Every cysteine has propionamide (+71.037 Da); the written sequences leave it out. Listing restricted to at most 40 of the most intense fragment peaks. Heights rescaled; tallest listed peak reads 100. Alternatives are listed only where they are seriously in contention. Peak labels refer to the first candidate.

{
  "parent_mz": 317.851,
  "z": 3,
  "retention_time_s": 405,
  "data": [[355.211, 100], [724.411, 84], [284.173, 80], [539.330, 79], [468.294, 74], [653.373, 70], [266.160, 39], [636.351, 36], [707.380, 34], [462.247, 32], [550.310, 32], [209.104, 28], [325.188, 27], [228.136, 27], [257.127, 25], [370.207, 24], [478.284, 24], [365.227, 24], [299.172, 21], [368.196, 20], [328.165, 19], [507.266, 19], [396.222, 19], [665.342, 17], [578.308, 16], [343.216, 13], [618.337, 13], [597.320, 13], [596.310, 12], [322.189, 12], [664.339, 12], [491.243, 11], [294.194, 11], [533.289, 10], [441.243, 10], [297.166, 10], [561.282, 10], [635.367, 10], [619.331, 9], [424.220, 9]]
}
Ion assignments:
* 284.173 = y2+ +HK
* 355.211 = y3+ +A
* 468.294 = y4+ +L
* 539.330 = y5+ +A
* 653.373 = y6+ +N
* 724.411 = y7+ +A
* 228.136 = b3+ +AGV
* 299.172 = b4+ +A
* 266.160 = y2-H2O+
* 636.351 = y6-NH3+
* 707.380 = y7-NH3+
* 209.104 = AH internal
* 257.127 = ANA internal
* 322.189 = LAH internal
* 370.207 = ANAL internal
Candidate sequences:
- AGVANALAHK (confidence 99%)
Chemical formula: C41H70N14O12
Monoisotopic mass: 950.5298 Da
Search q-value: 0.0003
Observed mass: 950.531 Da
Peptide ends: one end was not made by the enzyme

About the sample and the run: Organism: Homo sapiens. Experimental condition: material: cerebral cortex; clinical group: Alzheimer disease; extract: sarkosyl-insoluble fraction. The proteins were cleaved with trypsin. The spectra were recorded on timsTOF Pro.